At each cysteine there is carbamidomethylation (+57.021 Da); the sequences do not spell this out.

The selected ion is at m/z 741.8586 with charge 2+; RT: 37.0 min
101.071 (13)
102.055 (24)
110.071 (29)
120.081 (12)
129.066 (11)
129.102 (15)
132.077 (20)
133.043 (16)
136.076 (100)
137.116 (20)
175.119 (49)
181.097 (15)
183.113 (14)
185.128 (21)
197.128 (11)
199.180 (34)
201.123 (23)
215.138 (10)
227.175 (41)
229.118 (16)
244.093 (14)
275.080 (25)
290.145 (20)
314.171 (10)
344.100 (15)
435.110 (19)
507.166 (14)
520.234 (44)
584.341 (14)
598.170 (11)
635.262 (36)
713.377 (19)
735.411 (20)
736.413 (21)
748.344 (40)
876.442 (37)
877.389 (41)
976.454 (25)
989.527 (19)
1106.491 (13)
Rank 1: YSNELYELQASR[Label:13C(6)15N(4)] (good, 85%); alternatively other (speculative, 15%)
Calculated monoisotopic mass: 1481.7026 Da
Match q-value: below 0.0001
Protein match: Host cell factor 2 (HCFC2, Q9Y5Z7)
Protein's organism: Homo sapiens
Neutral mass: 1481.703 Da
Residues whose order the peaks leave open: Y1-E4, L8-S11
What each peak is:
101.071 (13) [Q immonium]
102.055 (24) [E immonium]
110.071 (29) [unknown]
120.081 (12) [unknown]
129.066 (11) [unknown]
129.102 (15) [unknown]
132.077 (20) [unknown]
133.043 (16) [unknown]
136.076 (100) [Y immonium]
137.116 (20) [unknown]
175.119 (49) [unknown]
181.097 (15) [unknown]
183.113 (14) [unknown]
185.128 (21) [y1]
197.128 (11) [unknown]
199.180 (34) [unknown]
201.123 (23) [unknown]
215.138 (10) [unknown]
227.175 (41) [unknown]
229.118 (16) [unknown]
244.093 (14) [unknown]
275.080 (25) [unknown]
290.145 (20) [unknown]
314.171 (10) [unknown]
344.100 (15) [unknown]
435.110 (19) [unknown]
507.166 (14) [unknown]
520.234 (44) [unknown]
584.341 (14) [y5]
598.170 (11) [unknown]
635.262 (36) [unknown]
713.377 (19) [y6]
735.411 (20) [unknown]
736.413 (21) [unknown]
748.344 (40) [unknown]
876.442 (37) [y7]
877.389 (41) [unknown]
976.454 (25) [unknown]
989.527 (19) [y8]
1106.491 (13) [unknown]

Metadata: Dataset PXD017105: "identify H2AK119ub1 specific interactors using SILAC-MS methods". Material from Homo sapiens was analysed. Enzymatic digestion was performed using trypsin. Recorded with HCD fragmentation (instrument: Q Exactive).